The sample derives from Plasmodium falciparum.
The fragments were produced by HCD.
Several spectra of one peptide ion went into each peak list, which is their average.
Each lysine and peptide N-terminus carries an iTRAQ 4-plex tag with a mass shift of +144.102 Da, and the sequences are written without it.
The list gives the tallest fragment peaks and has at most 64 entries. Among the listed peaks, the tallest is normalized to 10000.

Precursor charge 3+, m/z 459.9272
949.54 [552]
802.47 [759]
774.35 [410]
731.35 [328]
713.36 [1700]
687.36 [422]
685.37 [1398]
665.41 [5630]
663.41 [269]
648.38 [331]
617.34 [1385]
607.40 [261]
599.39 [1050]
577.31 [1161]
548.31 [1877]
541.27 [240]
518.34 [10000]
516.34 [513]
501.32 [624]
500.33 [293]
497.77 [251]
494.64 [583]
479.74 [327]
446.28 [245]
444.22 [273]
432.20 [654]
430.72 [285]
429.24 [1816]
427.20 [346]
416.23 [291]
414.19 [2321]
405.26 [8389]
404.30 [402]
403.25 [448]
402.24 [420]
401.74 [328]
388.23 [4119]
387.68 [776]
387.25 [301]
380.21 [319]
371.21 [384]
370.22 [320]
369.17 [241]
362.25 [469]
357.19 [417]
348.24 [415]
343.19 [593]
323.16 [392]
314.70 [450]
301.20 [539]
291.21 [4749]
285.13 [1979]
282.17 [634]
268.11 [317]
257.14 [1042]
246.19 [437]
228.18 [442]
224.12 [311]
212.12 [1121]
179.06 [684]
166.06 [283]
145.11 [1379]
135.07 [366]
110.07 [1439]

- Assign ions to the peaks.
  291.21 (y1 +K), 405.26 (y2 +N), 518.34 (y3 +L), 665.41 (y4 +F), 802.47 (y5 +H), 401.74 (y5++), 949.54 (y6 +F), 282.17 (b1 +H), 429.24 (b2 +F), 713.36 (b4 +FH), 357.19 (b4++), 430.72 (b5++ +F), 387.25 (y2-H2O), 388.23 (y2-NH3), 500.33 (y3-H2O), 501.32 (y3-NH3), 648.38 (y4-NH3), 548.31 (a3), 685.37 (a4), 257.14 (int. FH-CO), 285.13 (int. FH), 432.20 (int. FFH), 110.07 (H immonium), 145.11 (tag ion)

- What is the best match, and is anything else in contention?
  1) HFFHFLNK, confident